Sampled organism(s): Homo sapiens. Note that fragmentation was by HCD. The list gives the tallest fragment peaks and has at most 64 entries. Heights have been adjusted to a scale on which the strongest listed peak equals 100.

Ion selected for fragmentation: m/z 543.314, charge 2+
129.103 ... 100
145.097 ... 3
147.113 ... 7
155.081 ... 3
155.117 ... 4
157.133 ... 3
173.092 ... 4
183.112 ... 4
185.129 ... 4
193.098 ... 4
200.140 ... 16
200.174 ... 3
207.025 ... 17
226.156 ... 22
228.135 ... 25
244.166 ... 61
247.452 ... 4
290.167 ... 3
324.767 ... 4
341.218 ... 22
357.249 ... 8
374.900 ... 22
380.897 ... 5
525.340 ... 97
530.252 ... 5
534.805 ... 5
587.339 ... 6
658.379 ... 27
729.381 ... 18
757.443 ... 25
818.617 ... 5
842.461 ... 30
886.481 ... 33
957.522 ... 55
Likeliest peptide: KAEVATELPK - 99%
Modifications: none
Elemental formula: C48H84N12O16
Calculated mass: 1084.6128 Da
Explained intensity: 65%
Source protein: Chromodomain-helicase-DNA-binding protein 1-like (CHD1L, Q86WJ1)
Organism: Homo sapiens
Assignments: 129.103 [y1-H2O+], 244.166 [y2+], 957.522 [y9+], 886.481 [y8+], 842.461 [b8+], 658.379 [y6+], 757.443 [y7+], 226.156 [y2-H2O+], 729.381 [b7+], 200.140 [b2+], 357.249 [y3+], 147.113 [y1+], 587.339 [y5+], 534.805 [parent-NH3++], 183.112 [b2-NH3+], 173.092 [internal-AT], 145.097 [internal-AT-CO], 155.081 [internal-AT-H2O]